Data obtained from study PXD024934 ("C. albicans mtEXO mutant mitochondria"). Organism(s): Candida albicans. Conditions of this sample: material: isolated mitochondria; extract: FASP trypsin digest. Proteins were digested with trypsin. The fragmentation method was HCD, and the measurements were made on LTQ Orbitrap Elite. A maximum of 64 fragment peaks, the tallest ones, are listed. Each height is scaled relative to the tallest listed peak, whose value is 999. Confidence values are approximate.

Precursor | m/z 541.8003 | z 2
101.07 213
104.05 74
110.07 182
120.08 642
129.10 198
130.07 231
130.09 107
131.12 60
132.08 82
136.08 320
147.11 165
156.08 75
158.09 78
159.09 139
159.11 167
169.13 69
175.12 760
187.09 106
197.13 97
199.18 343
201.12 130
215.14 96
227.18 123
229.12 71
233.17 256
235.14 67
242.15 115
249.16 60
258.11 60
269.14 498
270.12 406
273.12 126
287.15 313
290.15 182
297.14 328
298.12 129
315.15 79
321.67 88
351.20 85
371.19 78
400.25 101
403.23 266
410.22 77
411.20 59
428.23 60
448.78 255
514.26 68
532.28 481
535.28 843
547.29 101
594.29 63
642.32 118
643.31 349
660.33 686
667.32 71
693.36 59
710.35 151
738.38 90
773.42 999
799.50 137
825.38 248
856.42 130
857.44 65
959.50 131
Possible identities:
  IIYVQDFGK [99%]
Molecular formula: C52H79N11O14
Error: +4.8 ppm
Intensity explained: 19%
Bond coverage: 5 of 8
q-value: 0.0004
Species: Candida albicans
Measured neutral mass: 1081.586 Da
Stretches of unproven order: Q5-D6, F7-G8
Peak labels: imm. Q at 101.07; imm. F at 120.08; y1-H2O at 129.10; y1-NH3 at 130.09; imm. Y at 136.08; y1 at 147.11; a2 at 199.18; b2 at 227.18; y3 at 351.20; y5 at 594.29; y6 at 693.36; y7 at 856.42